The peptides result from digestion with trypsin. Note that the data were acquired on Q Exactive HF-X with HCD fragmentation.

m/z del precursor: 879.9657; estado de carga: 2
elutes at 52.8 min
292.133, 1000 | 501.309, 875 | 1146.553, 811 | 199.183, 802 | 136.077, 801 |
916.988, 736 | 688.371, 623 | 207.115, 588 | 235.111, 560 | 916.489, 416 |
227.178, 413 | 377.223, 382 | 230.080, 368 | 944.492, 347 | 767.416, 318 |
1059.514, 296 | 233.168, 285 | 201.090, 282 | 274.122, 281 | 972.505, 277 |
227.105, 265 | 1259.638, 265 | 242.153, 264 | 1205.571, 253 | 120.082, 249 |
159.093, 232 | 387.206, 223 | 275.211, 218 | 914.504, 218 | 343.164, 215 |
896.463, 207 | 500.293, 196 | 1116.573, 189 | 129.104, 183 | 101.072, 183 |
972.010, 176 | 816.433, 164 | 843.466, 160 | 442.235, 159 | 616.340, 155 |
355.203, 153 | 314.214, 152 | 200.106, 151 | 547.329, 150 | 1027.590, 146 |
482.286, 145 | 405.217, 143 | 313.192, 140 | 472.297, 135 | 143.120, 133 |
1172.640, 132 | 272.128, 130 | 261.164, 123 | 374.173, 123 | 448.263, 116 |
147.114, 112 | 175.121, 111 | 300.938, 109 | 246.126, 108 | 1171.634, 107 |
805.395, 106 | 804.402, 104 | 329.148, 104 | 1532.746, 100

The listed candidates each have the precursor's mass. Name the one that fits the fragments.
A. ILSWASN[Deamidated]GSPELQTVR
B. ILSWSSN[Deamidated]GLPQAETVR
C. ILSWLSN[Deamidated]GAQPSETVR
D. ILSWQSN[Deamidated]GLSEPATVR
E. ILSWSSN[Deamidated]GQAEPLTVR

Answer: C (ILSWLSN[Deamidated]GAQPSETVR). Per candidate, the matched b and y ions number 6 for A, 6 for B, 11 for C, 6 for D and 6 for E.

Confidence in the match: 99%
Peak annotations: 101.072 -> immonium Q, 159.093 -> immonium W, 175.121 -> y1, 199.183 -> a2, 227.178 -> b2, 314.214 -> b3, 387.206 -> int. LSW, 472.297 -> a4, 482.286 -> b4-18, 500.293 -> b4, 688.371 -> y6, 816.433 -> y7, 944.492 -> y9, 1059.514 -> y10, 1146.553 -> y11, 1259.638 -> y12, 1532.746 -> y14